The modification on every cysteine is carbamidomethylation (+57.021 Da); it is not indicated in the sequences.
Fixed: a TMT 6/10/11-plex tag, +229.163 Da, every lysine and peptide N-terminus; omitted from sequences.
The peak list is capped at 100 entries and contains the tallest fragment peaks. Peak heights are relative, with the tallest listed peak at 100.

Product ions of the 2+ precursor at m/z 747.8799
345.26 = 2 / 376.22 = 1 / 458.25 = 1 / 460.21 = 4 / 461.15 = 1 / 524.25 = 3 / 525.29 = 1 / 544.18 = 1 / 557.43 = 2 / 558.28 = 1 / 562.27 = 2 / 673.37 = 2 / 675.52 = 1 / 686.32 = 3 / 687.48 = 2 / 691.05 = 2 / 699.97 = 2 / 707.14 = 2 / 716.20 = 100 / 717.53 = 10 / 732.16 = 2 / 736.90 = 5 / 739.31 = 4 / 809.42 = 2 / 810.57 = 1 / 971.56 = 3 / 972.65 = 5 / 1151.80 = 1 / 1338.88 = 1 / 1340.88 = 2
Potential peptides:
  DLVEGLDM(+15.99)AMR (confidence 50%)
  DLVEGLDMAM(+15.99)R (confidence 40%)
Protein match: CCT-theta (PAPYR_2880, A0ABQ8UNA1) | Species: Paratrimastix pyriformis | Neutral mass: 1493.745 Da
Assignments (first sequence): {"524.25": "y(4)", "971.56": "b(7)", "686.32": "b(4)", "345.26": "b(1)", "557.43": "b(3)", "525.29": "y(4)+i"}

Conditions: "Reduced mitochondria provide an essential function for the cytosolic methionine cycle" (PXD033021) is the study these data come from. The sample originates from Paratrimastix pyriformis. Conditions of this sample: material: cells; tmt channels: differential centrifugation subcellular fractions (LOPIT). enzyme=trypsin. Instrument: Orbitrap Fusion, CID. The fragment scans are low resolution (about ±0.5 m/z).